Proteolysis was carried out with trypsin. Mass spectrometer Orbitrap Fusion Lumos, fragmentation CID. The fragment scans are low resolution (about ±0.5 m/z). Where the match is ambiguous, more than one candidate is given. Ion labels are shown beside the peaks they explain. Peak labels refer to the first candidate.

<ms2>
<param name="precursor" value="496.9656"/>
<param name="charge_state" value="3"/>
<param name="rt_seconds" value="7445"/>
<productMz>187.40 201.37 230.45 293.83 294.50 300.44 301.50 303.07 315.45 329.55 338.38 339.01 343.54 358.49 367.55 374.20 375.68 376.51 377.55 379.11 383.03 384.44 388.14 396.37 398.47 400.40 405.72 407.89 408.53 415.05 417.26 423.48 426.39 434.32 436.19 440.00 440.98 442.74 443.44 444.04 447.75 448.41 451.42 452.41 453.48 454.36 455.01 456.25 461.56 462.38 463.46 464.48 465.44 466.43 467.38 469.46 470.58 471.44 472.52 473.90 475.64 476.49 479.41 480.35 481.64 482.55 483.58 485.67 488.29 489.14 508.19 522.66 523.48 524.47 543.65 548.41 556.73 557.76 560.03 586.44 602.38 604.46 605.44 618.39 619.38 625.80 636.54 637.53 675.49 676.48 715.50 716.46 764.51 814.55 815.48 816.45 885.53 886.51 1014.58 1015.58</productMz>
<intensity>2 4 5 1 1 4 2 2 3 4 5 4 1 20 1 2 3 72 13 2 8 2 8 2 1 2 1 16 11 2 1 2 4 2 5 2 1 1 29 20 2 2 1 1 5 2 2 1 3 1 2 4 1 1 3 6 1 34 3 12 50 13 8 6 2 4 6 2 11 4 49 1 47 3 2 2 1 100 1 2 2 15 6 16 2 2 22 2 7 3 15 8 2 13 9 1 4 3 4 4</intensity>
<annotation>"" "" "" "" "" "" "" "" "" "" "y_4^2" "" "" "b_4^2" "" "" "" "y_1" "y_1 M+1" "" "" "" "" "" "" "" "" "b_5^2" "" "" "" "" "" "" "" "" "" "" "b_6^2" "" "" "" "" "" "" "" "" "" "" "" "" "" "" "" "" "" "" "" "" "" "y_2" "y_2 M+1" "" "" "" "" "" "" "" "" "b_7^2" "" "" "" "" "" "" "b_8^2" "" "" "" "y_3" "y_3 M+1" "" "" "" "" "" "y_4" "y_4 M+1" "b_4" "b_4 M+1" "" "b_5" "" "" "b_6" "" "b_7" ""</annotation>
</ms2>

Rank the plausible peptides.
[+229.1629]-WDAIVAEVK[+229.1629]
Match confidence: 99%
Not ruled out: none

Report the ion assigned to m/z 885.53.
You are looking at b_6 at m/z 885.53, which corresponds to the first 6 residues (WDAIVA), charge 1+.

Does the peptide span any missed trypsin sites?
Count: 0.

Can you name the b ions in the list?
b4, b5, b6, b7 and b8.

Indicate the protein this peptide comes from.
Utrophin (UTRN, P46939), residues 2065 to 2073.